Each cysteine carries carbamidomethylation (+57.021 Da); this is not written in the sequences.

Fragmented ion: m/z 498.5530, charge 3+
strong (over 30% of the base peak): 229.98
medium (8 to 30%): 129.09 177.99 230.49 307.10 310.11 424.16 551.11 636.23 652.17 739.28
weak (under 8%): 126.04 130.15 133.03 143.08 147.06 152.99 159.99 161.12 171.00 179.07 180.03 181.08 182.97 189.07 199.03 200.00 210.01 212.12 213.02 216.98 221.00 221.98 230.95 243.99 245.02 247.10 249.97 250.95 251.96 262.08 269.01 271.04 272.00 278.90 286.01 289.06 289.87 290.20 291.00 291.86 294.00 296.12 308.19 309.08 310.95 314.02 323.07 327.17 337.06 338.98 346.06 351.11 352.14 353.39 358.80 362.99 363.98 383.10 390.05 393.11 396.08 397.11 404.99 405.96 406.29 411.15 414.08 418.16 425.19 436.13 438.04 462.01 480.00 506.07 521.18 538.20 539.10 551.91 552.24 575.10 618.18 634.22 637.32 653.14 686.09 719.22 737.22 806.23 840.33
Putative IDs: {"ESKPPDTSTDECK": "near certain"}
Modified residues: only the fixed ones
Molecular formula: C59H96N16O27S
Calculated mass: 1492.6352 Da
Precursor error: +1.3 ppm
Bond coverage: 8 of 12
Matched peaks: y1 147.06; y2 307.10; y3 436.13; y4 551.11; y5 652.17; y6 739.28; y7 840.33; b2 216.98; y1-H2O 129.09; y2-H2O 289.06; y3-H2O 418.16; b4-H2O 424.16; b6-H2O 636.23; a2 189.07; b4-H2O M+1 425.19; y4 M+1 551.91; b6-H2O M+1 637.32; y5 M+1 653.14

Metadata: Proteolytic enzyme: trypsin. Fragmentation type: HCD. The fragment scans are low resolution (about ±0.5 m/z).